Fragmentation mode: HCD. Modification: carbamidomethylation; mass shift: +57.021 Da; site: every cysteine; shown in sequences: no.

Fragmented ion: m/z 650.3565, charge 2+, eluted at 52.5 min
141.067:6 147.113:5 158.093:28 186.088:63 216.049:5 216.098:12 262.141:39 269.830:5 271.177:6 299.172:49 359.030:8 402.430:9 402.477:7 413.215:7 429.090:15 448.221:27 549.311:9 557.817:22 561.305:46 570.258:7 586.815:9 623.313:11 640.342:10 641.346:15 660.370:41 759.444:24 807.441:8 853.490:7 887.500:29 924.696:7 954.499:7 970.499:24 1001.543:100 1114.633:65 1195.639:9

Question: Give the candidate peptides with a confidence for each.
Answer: NALNQVVLWDK
Certainty: 0.99

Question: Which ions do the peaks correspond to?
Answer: 147.113 -> y1 | 158.093 -> a2 | 186.088 -> b2 | 262.141 -> y2 | 271.177 -> a3 | 299.172 -> b3 | 413.215 -> b4 | 448.221 -> y3 | 557.817 -> y9 2+ | 561.305 -> y4 | 623.313 -> b6-NH3 | 640.342 -> b6 | 641.346 -> parent-H2O 2+ | 660.370 -> y5 | 759.444 -> y6 | 887.500 -> y7 | 1001.543 -> y8 | 1114.633 -> y9

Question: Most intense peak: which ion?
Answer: That's y8 at m/z 1001.543, in other words the last 8 residues (NQVVLWDK), charge 1+.

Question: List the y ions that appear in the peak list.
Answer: y1, y2, y3, y4, y5, y6, y7, y8 and y9.

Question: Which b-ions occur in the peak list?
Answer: b2, b3, b4 and b6.

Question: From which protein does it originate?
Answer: Signal peptidase complex subunit 3 (SPCS3, P61009), residues 98 to 108.